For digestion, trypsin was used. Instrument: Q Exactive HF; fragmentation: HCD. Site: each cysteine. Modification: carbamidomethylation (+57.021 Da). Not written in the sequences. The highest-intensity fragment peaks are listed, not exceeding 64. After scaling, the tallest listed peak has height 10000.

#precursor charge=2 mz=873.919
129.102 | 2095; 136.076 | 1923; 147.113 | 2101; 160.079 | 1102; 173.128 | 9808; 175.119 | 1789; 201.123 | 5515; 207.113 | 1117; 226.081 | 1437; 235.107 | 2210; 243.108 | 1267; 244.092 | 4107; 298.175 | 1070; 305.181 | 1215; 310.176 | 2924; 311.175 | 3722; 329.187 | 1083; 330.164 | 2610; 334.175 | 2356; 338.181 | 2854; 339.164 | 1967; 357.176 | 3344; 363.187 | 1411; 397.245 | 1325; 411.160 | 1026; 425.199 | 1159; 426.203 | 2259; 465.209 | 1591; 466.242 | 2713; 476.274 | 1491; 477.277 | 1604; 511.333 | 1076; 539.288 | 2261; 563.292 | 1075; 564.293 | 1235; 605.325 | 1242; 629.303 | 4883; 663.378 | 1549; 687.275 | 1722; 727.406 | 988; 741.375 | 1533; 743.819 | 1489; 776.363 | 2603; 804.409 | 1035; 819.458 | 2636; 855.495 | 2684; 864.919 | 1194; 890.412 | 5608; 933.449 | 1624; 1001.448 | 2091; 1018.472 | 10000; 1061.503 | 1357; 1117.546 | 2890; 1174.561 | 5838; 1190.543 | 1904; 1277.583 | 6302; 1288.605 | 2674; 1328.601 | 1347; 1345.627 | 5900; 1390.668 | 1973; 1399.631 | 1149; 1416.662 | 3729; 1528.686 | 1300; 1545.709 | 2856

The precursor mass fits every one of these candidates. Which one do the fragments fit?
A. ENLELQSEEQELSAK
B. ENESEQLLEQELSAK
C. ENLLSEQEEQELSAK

C, that is, ENLLSEQEEQELSAK. Matched b and y fragment ions: 7 for A, 4 for B and 10 for C.

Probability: 0.99
Peak labels: y1-18 129.102, y1 147.113, y2-17 201.123, b2-18 226.081, b2 244.092, y3 305.181, internal LSE 330.164, b3-18 339.164, b3 357.176, y7 804.409, prec-18^2 864.919, y8 933.449, y9 1061.503, y10 1190.543, y11 1277.583, y12 1390.668